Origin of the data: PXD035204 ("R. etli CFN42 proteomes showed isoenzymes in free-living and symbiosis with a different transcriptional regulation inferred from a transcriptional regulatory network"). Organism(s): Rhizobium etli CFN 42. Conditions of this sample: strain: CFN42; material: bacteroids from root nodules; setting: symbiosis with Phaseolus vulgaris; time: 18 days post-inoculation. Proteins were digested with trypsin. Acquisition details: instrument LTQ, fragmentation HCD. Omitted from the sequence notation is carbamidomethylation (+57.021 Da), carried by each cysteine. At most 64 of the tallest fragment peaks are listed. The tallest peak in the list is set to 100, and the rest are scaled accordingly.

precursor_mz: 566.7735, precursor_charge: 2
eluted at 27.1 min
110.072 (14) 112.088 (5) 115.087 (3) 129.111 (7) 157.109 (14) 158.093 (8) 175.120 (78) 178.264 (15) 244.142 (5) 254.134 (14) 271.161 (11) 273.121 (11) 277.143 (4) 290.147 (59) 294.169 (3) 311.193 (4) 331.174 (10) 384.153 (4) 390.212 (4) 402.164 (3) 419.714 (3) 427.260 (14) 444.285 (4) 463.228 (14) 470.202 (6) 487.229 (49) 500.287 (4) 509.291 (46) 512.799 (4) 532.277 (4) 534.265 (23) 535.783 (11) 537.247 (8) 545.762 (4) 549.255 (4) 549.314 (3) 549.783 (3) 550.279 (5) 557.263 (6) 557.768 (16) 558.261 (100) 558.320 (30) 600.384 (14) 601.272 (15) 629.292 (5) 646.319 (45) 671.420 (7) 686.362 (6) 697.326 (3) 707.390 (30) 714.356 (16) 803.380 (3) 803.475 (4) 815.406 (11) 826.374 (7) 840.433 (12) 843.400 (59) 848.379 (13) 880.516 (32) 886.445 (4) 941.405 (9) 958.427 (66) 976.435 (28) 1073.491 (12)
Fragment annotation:
y1	175.120
y2	290.147
y4	532.277
y5	646.319
y7	848.379
y8	976.435
b4	487.229
b5	601.272
b6	714.356
b7	843.400
b8	958.427
y1-H2O	157.109
y1-NH3	158.093
y2-NH3	273.121
y3-NH3	402.164
y5-NH3	629.292
b4-NH3	470.202
b6-NH3	697.326
b7-NH3	826.374
b8-NH3	941.405
a6	686.362
a7	815.406
precursor-H2O^2+	557.768
precursor-NH3^2+	558.261
R-NH3 immonium	112.088
Putative peptide: RQSDNIEDR
Estimated confidence: 99%
Mass error: +4.9 ppm | Bonds covered: 7 of 8 | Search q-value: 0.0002 | Observed mass: 1131.532 Da